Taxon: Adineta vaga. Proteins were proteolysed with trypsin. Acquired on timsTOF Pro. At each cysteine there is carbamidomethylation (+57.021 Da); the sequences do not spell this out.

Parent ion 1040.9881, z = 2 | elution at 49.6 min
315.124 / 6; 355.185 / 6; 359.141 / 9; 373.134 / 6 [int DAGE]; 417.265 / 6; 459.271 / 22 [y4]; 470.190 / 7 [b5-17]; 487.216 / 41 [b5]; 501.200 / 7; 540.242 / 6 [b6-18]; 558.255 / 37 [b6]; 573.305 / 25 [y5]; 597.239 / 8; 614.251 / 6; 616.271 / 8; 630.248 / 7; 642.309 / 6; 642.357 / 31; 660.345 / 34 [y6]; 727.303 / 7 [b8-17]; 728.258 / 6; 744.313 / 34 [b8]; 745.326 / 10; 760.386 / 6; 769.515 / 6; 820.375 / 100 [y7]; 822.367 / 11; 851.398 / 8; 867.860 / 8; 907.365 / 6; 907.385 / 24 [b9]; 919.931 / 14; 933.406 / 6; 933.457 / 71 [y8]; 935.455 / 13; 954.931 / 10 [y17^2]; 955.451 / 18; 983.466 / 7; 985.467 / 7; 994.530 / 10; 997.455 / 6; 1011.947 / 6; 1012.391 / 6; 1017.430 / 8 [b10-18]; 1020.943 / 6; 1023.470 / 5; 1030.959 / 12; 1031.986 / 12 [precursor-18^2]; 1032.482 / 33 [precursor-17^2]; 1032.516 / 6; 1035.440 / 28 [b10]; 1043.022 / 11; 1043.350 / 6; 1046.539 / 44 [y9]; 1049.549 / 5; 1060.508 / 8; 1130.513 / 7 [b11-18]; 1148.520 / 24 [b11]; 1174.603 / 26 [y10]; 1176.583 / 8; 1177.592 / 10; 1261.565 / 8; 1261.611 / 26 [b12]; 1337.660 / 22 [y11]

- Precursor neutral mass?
  Result 2079.962 Da; calc: (m/z − 1.00728) × 2.

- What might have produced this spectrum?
    ATAQDAGEYQIICSNNLGR	0.99

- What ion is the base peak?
  The m/z 820.375 peak is y7, meaning the last 7 residues (CSNNLGR), charge 1+.

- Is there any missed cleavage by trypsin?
  The peptide contains none.

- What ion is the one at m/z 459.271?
  The annotation at m/z 459.271 is y4, which stands for the last 4 residues (NLGR), charge 1+.

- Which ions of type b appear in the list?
  b5, b6, b8, b9, b10, b11 and b12.